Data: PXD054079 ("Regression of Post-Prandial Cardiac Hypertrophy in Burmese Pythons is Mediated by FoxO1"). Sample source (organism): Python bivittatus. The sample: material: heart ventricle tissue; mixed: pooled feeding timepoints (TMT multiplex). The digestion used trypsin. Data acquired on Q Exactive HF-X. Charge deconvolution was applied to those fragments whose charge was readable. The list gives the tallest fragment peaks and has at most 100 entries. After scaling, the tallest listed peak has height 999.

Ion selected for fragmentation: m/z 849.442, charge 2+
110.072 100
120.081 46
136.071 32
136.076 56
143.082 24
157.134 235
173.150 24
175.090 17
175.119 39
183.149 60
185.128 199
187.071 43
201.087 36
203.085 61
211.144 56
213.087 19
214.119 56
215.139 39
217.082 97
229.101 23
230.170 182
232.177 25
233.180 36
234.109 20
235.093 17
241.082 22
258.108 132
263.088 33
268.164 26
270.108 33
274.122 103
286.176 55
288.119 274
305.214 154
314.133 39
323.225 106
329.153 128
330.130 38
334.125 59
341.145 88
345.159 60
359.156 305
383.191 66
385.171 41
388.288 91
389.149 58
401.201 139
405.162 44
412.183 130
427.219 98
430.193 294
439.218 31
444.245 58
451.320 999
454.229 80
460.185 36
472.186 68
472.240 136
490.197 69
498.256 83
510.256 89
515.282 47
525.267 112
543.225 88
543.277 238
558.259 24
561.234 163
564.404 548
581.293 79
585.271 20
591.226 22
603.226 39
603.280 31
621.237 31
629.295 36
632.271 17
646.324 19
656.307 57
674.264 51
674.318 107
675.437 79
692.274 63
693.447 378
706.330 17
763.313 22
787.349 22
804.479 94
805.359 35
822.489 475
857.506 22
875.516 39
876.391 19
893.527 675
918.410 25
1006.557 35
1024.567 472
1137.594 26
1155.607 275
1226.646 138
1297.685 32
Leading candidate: AITDAAMMAEELK[TMTpro] [near certain]
Modified residues: a TMTpro tag on K13; Share of listed intensity explained: 71%; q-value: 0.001; Neutral mass: 1696.869 Da; Stretches of unproven order: A1-I2
Peak assignments: 451.32 -> y1 | 564.40 -> y2 | 693.45 -> y3 | 822.49 -> y4 | 893.53 -> y5 | 1024.57 -> y6 | 1155.61 -> y7 | 1226.65 -> y8 | 1297.69 -> y9 | 185.13 -> b2 | 286.18 -> b3 | 401.20 -> b4 | 472.24 -> b5 | 543.28 -> b6 | 674.32 -> b7 | 805.36 -> b8 | 876.39 -> b9 | 675.44 -> y3-H2O | 804.48 -> y4-H2O | 875.52 -> y5-H2O | 1006.56 -> y6-H2O | 1137.59 -> y7-H2O | 268.16 -> b3-H2O | 383.19 -> b4-H2O | 454.23 -> b5-H2O | 525.27 -> b6-H2O | 656.31 -> b7-H2O | 787.35 -> b8-H2O | 157.13 -> a2 | 444.25 -> a5 | 515.28 -> a6 | 646.32 -> a7 | 143.08 -> internal AA | 175.09 -> internal AM-CO | 187.07 -> internal DA | 201.09 -> internal AE | 203.09 -> internal AM | 215.14 -> internal IT | 217.08 -> internal TD | 235.09 -> internal MM-CO | 258.11 -> internal DAA | 263.09 -> internal MM | 270.11 -> internal TDA-H2O | 274.12 -> internal AAM | 288.12 -> internal TDA | 330.13 -> internal AEE | 334.13 -> internal AMM | 359.16 -> internal TDAA | 389.15 -> internal DAAM | 405.16 -> internal AAMM | 305.21 -> whole tag